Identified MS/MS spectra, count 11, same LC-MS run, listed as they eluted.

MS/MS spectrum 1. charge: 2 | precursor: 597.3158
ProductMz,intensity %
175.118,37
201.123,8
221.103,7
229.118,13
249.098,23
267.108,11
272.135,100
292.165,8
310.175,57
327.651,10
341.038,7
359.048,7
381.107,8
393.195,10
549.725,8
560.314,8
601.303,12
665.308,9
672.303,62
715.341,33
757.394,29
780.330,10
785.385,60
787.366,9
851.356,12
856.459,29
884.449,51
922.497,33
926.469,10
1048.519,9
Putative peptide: RDGQSQLVYK 0.90
Ion assignments: 272.135 [b2] | 292.165 [y2-H2O] | 310.175 [y2] | 327.651 [b6-H2O^2+] | 393.195 [b7^2+] | 672.303 [b6] | 757.394 [a7] | 785.385 [b7] | 856.459 [a8] | 884.449 [b8] | 922.497 [y8]

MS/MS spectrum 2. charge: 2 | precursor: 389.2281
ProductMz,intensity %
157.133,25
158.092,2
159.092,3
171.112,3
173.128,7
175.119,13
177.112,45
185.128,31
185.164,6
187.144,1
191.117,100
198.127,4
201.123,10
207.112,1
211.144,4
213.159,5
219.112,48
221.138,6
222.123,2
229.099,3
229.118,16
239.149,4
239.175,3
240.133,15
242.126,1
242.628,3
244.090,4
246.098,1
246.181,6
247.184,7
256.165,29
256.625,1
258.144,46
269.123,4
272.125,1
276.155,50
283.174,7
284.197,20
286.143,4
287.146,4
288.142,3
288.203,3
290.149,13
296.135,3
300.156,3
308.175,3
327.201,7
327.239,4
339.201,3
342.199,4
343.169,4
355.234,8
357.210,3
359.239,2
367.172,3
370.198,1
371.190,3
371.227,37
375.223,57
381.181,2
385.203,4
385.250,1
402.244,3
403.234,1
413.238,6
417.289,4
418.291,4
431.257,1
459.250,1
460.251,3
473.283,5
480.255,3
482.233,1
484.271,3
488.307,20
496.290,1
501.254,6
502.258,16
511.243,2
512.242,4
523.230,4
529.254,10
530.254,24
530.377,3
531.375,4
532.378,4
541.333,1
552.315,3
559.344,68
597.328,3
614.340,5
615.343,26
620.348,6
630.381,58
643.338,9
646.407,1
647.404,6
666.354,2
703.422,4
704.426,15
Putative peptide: FAAIVEK 0.99
Ion assignments: 157.133 [int. AI-CO] | 185.128 [int. AI] | 185.164 [int. IV-CO] | 191.117 [a2] | 201.123 [int. VE-CO] | 213.159 [int. IV] | 219.112 [b2] | 229.118 [int. VE] | 256.165 [int. AAI] | 258.144 [y2-H2O] | 276.155 [y2] | 284.197 [int. AIV] | 290.149 [b3] | 342.199 [int. IVE] | 355.234 [int. AAIV] | 357.210 [y3-H2O] | 375.223 [y3] | 403.234 [b4] | 413.238 [int. AIVE] | 488.307 [y4] | 541.333 [y5-H2O] | 559.344 [y5] | 630.381 [y6]

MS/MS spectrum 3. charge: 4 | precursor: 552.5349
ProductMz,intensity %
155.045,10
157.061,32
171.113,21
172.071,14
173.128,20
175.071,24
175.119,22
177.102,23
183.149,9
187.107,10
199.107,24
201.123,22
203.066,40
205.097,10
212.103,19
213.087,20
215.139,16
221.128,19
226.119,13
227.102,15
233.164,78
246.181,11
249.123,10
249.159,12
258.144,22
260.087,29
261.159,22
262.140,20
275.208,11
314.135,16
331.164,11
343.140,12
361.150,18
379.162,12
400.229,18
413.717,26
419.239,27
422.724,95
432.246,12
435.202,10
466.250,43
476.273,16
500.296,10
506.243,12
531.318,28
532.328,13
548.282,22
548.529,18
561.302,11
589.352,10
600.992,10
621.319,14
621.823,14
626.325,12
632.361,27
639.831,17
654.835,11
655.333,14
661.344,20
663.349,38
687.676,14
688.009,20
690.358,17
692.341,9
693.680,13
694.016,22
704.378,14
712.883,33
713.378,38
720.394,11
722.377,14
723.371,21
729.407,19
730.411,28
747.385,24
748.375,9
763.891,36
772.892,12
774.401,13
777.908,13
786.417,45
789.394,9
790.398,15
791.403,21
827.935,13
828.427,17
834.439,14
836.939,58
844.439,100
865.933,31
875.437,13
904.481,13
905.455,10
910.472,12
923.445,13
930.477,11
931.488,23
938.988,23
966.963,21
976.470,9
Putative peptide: KSDGFTFVGTRPNRPDGLDK 0.99
Ion assignments: 199.107 [b2-NH3] | 258.144 [int. VGT] | 260.087 [int. SDG] | 262.140 [y2] | 314.135 [b3-NH3] | 331.164 [b3] | 432.246 [y4] | 548.282 [p-NH3^4+] | 548.529 [p-NH3^4+ isotope] | 626.325 [y17^3+] | 654.835 [y12-NH3^2+] | 655.333 [y12-NH3^2+ isotope] | 663.349 [y12^2+] | 687.676 [b19^3+] | 688.009 [b19^3+ isotope] | 693.680 [y19^3+] | 694.016 [y19^3+ isotope] | 712.883 [y13^2+] | 713.378 [y13^2+ isotope] | 777.908 [y14-NH3^2+] | 786.417 [y14^2+] | 827.935 [y15-H2O^2+] | 828.427 [y15-NH3^2+] | 836.939 [y15^2+] | 910.472 [y16^2+] | 930.477 [y17-NH3^2+] | 938.988 [y17^2+]

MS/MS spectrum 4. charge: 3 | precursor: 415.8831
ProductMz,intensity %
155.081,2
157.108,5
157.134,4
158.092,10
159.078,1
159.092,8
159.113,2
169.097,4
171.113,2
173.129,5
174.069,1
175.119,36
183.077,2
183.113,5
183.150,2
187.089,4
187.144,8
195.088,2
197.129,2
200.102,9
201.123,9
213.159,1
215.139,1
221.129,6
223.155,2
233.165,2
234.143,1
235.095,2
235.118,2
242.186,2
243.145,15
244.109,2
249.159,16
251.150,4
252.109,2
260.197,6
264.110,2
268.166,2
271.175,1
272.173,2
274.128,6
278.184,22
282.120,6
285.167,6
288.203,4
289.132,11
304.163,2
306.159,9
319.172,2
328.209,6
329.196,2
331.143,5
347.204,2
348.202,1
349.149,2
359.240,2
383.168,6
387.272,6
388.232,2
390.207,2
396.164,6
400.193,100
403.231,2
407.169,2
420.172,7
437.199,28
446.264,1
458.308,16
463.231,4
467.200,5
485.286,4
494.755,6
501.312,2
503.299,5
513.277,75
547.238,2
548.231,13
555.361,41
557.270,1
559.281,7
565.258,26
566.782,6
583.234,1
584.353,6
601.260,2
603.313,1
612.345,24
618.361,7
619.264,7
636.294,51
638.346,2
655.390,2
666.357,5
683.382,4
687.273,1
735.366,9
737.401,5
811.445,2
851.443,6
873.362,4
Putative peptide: ISGHNAYGWLK 0.90
Ion assignments: 159.092 [W immonium] | 173.129 [a2] | 183.113 [b2-H2O] | 201.123 [b2] | 242.186 [y2-H2O] | 260.197 [y2] | 485.286 [y4-H2O] | 494.755 [y8^2+] | 503.299 [y4] | 566.782 [y10^2+] | 666.357 [y5] | 737.401 [y6] | 851.443 [y7]
Probable second peptide in the scan: RQDIVAQMMR, 3+, precursor 416.55. Ions: 175.119 [y1] | 285.167 [b2] | 306.159 [y2] | 400.193 [b3] | 437.199 [y3] | 513.277 [b4] | 565.258 [y4] | 612.345 [b5] | 636.294 [y5] | 683.382 [b6] | 735.366 [y6] | 811.445 [b7]

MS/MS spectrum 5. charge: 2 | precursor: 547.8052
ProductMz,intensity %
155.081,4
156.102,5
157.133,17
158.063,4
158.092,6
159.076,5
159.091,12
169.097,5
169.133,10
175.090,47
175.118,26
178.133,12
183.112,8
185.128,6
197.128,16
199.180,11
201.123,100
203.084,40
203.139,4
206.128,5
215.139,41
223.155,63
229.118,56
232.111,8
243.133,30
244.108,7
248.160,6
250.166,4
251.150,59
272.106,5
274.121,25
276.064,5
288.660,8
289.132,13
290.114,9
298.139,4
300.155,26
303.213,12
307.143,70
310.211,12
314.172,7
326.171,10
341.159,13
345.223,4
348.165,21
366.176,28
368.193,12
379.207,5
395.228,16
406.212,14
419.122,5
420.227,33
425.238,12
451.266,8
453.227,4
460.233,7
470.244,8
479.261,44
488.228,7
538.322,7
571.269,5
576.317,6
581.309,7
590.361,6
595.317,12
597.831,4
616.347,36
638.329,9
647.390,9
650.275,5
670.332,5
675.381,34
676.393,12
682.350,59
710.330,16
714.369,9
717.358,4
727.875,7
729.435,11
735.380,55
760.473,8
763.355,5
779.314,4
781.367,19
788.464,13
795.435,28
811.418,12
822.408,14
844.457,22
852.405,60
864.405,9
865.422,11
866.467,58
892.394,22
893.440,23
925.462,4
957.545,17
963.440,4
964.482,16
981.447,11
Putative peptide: HLDLPVLC[Carbamidomethyl]K 0.99
Ion assignments: 223.155 [a2] | 251.150 [b2] | 288.660 [b5^2+] | 289.132 [y2-H2O] | 290.114 [y2-NH3] | 307.143 [y2] | 310.211 [int. LPV] | 326.171 [int. DLP] | 348.165 [b3-H2O] | 366.176 [b3] | 420.227 [y3] | 425.238 [int. DLPV] | 451.266 [a4] | 470.244 [int. PVLC[Carbamidomethyl]] | 479.261 [b4] | 576.317 [b5] | 616.347 [y5] | 647.390 [a6] | 675.381 [b6] | 729.435 [y6] | 760.473 [a7] | 788.464 [b7] | 844.457 [y7] | 957.545 [y8]
Probable second peptide in the scan: MAASPGWFTK, 2+, precursor 548.27. Ions: 203.084 [b2] | 248.160 [y2] | 274.121 [b3] | 395.228 [y3] | 581.309 [y4] | 638.329 [y5] | 735.380 [y6] | 822.408 [y7] | 964.482 [y9]

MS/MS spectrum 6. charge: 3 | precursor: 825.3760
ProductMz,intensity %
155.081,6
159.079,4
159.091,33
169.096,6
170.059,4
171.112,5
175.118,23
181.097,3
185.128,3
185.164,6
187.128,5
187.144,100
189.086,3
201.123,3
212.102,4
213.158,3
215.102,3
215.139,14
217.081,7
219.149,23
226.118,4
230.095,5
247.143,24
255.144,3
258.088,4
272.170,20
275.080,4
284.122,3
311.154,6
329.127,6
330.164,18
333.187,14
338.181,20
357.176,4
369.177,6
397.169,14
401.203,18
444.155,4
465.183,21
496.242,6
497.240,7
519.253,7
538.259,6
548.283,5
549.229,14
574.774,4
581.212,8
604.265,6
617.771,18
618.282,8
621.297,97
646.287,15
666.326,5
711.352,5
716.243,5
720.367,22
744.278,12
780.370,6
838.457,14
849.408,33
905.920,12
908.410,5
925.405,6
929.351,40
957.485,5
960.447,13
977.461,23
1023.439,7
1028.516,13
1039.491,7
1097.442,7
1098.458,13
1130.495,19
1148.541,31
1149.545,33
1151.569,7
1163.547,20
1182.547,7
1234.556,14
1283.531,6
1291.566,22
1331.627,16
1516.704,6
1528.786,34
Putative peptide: TIPC[Carbamidomethyl]GEHYGQPAWQEVPGEYR 0.99
Ion assignments: 155.081 [int. PG] | 159.091 [W immonium] | 169.096 [int. PA] | 175.118 [y1] | 187.144 [a2] | 215.139 [b2] | 226.118 [int. QP] | 230.095 [int. PC[Carbamidomethyl]-CO] | 258.088 [int. PC[Carbamidomethyl]] | 284.122 [int. PGE] | 311.154 [y5^2+] | 338.181 [y2] | 357.176 [int. QEV] | 444.155 [int. PC[Carbamidomethyl]GE] | 581.212 [int. PC[Carbamidomethyl]GEH] | 604.265 [y5-NH3] | 621.297 [y5] | 666.326 [y11^2+] | 720.367 [y6] | 744.278 [int. PC[Carbamidomethyl]GEHY] | 849.408 [y7] | 960.447 [y8-NH3] | 977.461 [y8] | 1130.495 [y19^2+] | 1163.547 [y9] | 1331.627 [y11] | 1516.704 [y13]

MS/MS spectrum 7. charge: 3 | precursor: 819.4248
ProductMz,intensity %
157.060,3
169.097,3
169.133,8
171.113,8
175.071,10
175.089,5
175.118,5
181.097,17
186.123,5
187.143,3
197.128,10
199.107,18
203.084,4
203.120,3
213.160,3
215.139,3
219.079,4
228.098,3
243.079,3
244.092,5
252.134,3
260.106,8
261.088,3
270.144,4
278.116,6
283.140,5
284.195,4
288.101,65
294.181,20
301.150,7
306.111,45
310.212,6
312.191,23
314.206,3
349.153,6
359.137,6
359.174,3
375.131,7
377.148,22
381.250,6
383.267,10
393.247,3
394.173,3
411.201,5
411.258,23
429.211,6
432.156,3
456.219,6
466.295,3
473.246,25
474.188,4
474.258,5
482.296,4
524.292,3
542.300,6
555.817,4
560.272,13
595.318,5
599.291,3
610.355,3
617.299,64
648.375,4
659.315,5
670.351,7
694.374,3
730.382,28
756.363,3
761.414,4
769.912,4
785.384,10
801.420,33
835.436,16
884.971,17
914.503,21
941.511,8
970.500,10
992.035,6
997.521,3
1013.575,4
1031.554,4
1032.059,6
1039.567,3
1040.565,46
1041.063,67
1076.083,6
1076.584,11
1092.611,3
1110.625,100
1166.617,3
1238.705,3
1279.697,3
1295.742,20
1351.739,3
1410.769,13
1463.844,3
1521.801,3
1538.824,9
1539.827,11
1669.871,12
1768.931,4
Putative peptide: SSMAPTIVMQDGKPVLAIGSPGGSR 0.99
Ion assignments: 157.060 [b2-H2O] | 169.097 [int. AP] | 169.133 [int. PV-CO] | 171.113 [int. IG] | 175.071 [b2] | 175.089 [int. MA-CO] | 175.118 [y1] | 181.097 [int. PT-H2O] | 186.123 [int. GK] | 187.143 [int. TI-CO] | 197.128 [int. PV] | 199.107 [int. PT] | 203.084 [int. MA] | 213.160 [int. IV] | 215.139 [int. TI] | 219.079 [int. SM] | 244.092 [int. QD] | 252.134 [int. APT-H2O] | 260.106 [int. MQ] | 270.144 [int. APT] | 278.116 [a3] | 284.195 [int. VLA] | 288.101 [b3-H2O] | 294.181 [int. PTI-H2O] | 301.150 [int. DGK] | 306.111 [b3] | 310.212 [int. PVL] | 312.191 [int. PTI] | 314.206 [int. TIV] | 349.153 [a4] | 359.137 [b4-H2O] | 359.174 [int. VMQ] | 375.131 [int. MQD] | 377.148 [b4] | 381.250 [int. PVLA] | 411.258 [int. PTIV] | 429.211 [int. QDGK] | 432.156 [int. MQDG] | 456.219 [y5-NH3] | 473.246 [y5] | 542.300 [int. PTIVM] | 555.817 [y12^2+] | 560.272 [y6] | 599.291 [y7-H2O] | 617.299 [y7] | 648.375 [y14^2+] | 730.382 [y8] | 769.912 [y16^2+] | 801.420 [y9] | 835.436 [y17^2+] | 884.971 [y18^2+] | 914.503 [y10] | 941.511 [y19^2+] | 992.035 [y20^2+] | 1013.575 [y11] | 1031.554 [y21-H2O^2+] | 1032.059 [y21-H2O^2+ isotope] | 1040.565 [y21^2+] | 1041.063 [y21^2+ isotope] | 1076.083 [y22^2+] | 1076.584 [y22^2+ isotope] | 1092.611 [y12-H2O] | 1110.625 [y12] | 1295.742 [y14] | 1410.769 [y15] | 1521.801 [y16-NH3] | 1538.824 [y16] | 1539.827 [y16 isotope] | 1669.871 [y17] | 1768.931 [y18]

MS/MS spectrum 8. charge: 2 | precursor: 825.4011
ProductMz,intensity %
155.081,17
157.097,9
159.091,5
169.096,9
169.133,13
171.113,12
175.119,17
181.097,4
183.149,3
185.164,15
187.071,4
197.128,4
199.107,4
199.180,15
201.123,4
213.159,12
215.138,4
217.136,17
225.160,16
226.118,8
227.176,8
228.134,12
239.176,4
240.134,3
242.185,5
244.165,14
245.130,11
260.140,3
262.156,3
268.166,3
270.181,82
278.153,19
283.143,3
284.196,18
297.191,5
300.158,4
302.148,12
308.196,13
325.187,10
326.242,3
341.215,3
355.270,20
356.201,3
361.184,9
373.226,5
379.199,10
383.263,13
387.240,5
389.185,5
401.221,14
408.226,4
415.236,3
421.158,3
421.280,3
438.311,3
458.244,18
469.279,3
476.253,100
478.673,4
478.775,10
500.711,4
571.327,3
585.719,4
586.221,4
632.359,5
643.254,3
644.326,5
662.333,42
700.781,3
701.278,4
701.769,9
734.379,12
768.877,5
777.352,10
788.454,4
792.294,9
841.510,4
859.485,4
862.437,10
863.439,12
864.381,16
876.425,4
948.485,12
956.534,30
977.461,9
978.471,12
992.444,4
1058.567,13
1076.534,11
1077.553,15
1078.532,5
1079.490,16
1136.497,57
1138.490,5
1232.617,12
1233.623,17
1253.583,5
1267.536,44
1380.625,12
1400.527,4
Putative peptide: VGIIMGSQSDWPTMK 0.99
Ion assignments: 157.097 [b2] | 159.091 [W immonium] | 171.113 [int. GI] | 181.097 [int. PT-H2O] | 199.107 [int. PT] | 199.180 [int. II-CO] | 217.136 [int. IM-CO] | 227.176 [int. II] | 242.185 [a3] | 245.130 [int. IM] | 260.140 [y2-H2O] | 270.181 [b3] | 278.153 [y2] | 284.196 [int. GII] | 355.270 [a4] | 361.184 [y3-H2O] | 379.199 [y3] | 383.263 [b4] | 389.185 [int. IMGS] | 415.236 [int. GIIM] | 458.244 [y4-H2O] | 476.253 [y4] | 571.327 [b6] | 644.326 [y5-H2O] | 662.333 [y5] | 777.352 [y6] | 864.381 [y7] | 992.444 [y8] | 1079.490 [y9] | 1136.497 [y10] | 1253.583 [b12-H2O] | 1267.536 [y11] | 1380.625 [y12]

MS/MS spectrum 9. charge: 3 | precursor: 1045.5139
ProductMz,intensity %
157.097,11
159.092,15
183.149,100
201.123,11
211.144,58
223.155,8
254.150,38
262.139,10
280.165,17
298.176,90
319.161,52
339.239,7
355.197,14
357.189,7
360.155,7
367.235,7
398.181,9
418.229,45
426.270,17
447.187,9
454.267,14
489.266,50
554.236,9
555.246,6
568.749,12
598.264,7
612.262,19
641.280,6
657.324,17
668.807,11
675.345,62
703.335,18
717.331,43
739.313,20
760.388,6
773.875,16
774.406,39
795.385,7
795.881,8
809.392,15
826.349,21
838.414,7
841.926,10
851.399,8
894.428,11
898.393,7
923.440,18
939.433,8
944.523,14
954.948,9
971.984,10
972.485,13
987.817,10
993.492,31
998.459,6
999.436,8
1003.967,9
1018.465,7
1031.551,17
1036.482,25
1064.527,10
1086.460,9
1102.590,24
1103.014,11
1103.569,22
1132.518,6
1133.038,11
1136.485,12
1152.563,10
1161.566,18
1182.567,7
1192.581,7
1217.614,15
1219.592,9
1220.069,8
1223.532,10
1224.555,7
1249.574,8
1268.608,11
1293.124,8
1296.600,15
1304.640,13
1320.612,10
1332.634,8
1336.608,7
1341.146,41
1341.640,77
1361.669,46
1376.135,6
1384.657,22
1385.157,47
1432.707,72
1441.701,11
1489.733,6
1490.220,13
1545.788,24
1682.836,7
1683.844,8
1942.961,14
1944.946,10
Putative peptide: GVPISPFDGHGQPYHIAGSDASGIVWAVGDK 0.99
Ion assignments: 157.097 [b2] | 159.092 [W immonium] | 183.149 [int. PI-CO] | 201.123 [int. IS] | 211.144 [int. PI] | 254.150 [b3] | 262.139 [y2] | 280.165 [int. PIS-H2O] | 298.176 [int. PIS] | 319.161 [y3] | 339.239 [a4] | 357.189 [int. VWA] | 360.155 [int. PFD] | 367.235 [b4] | 398.181 [int. PYH] | 418.229 [y4] | 426.270 [a5] | 447.187 [int. SPFD] | 454.267 [b5] | 489.266 [y5] | 554.236 [int. PFDGH] | 657.324 [int. PISPFD] | 675.345 [y6] | 774.406 [y7] | 795.385 [b15^2+] | 795.881 [b15^2+ isotope] | 841.926 [y17^2+] | 944.523 [y9] | 971.984 [y19^2+] | 972.485 [y19^2+ isotope] | 1031.551 [y10] | 1102.590 [y11] | 1152.563 [y23-H2O^2+] | 1161.566 [y23^2+] | 1192.581 [b12] | 1217.614 [y12] | 1304.640 [y13] | 1332.634 [y26-NH3^2+] | 1341.146 [y26^2+] | 1341.640 [y26^2+ isotope] | 1361.669 [y14] | 1376.135 [y27-NH3^2+] | 1384.657 [y27^2+] | 1385.157 [y27^2+ isotope] | 1432.707 [y15] | 1489.733 [y29^2+] | 1545.788 [y16] | 1682.836 [y17] | 1683.844 [y17 isotope] | 1942.961 [y19]

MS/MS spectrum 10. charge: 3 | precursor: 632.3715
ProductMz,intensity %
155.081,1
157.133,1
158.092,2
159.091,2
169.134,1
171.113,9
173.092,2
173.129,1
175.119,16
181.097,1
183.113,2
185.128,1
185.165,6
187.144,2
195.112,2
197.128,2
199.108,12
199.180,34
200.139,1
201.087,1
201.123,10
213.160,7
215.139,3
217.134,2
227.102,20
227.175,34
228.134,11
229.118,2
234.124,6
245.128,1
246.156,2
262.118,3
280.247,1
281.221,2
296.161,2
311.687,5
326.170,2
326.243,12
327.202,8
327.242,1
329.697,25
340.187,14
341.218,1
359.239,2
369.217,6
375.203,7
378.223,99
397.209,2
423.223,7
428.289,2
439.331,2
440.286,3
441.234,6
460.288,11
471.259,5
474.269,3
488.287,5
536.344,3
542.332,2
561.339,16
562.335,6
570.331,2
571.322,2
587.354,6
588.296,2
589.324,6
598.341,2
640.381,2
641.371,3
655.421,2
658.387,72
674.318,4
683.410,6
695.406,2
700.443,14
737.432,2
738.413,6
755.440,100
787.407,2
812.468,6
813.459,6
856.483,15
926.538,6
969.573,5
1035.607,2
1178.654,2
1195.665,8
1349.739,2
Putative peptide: LLVLNFPELTPPTTIAR 0.99
Ion assignments: 157.133 [int. IA-CO] | 158.092 [y1-NH3] | 171.113 [int. TP-CO] | 175.119 [y1] | 181.097 [int. TP-H2O] | 185.128 [int. IA] | 185.165 [int. LV-CO] | 187.144 [int. LT-CO] | 195.112 [int. PP] | 197.128 [int. LT-H2O] | 199.108 [int. TP] | 199.180 [a2] | 200.139 [int. LN-CO] | 213.160 [int. LV] | 215.139 [int. LT] | 217.134 [int. FP-CO] | 227.102 [int. PE] | 227.175 [b2] | 228.134 [int. LN] | 234.124 [int. NF-CO] | 245.128 [int. FP] | 246.156 [y2] | 262.118 [int. NF] | 296.161 [int. TPP] | 326.243 [b3] | 327.202 [int. VLN] | 329.697 [y6^2+] | 340.187 [int. PEL] | 359.239 [y3] | 369.217 [y7-H2O^2+] | 375.203 [int. LNF] | 378.223 [y7^2+] | 397.209 [int. TPPT] | 439.331 [b4] | 440.286 [int. LVLN] | 441.234 [int. PELT] | 460.288 [y4] | 474.269 [int. VLNF] | 536.344 [b5-NH3] | 561.339 [y5] | 598.341 [y11^2+] | 640.381 [y6-H2O] | 658.387 [y6] | 683.410 [b6-NH3] | 700.443 [b6] | 737.432 [y7-H2O] | 738.413 [y7-NH3] | 755.440 [y7] | 856.483 [y8] | 926.538 [b8] | 969.573 [y9] | 1195.665 [y11]

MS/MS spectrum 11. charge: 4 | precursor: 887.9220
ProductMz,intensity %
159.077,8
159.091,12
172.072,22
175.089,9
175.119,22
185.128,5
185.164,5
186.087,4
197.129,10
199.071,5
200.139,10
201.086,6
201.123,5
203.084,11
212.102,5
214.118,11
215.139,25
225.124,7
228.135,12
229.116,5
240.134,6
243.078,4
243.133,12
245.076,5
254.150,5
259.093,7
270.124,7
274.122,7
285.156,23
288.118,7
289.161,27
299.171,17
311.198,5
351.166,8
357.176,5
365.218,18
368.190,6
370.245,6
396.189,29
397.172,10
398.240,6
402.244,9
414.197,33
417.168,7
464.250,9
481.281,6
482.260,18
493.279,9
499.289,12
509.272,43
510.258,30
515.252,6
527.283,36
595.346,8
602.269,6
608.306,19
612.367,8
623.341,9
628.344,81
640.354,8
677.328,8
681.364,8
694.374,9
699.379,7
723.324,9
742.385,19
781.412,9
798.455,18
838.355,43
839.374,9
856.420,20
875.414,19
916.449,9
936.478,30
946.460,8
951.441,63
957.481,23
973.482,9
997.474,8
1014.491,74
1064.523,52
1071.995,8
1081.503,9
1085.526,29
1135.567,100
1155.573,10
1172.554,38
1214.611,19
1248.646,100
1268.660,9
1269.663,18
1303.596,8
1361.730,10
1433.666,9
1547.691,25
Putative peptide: WTLNALVSAEEMGITSANIDEMSAGTNNPEINR 0.99
Ion assignments: 159.091 [W immonium] | 175.119 [y1] | 270.124 [b2-H2O] | 288.118 [int. SAE] | 289.161 [y2] | 299.171 [int. LNA] | 357.176 [int. EIN] | 398.240 [int. NALV] | 402.244 [y3] | 414.197 [int. ANID] | 515.252 [b4] | 628.344 [y5] | 681.364 [b6-H2O] | 699.379 [b6] | 742.385 [y6] | 781.412 [b7-NH3] | 798.455 [b7] | 856.420 [y7] | 957.481 [y8] | 997.474 [y9-NH3] | 1014.491 [y9] | 1085.526 [y10] | 1172.554 [y11] | 1214.611 [b11] | 1303.596 [y12] | 1547.691 [y14]

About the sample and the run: Organisms in this study: Alteromonas macleodii and Ruegeria pomeroyi DSS-3. The sample: strain: DSS-3; material: cells; medium: acetate. Protein cleavage by trypsin. Data were collected on Orbitrap Fusion.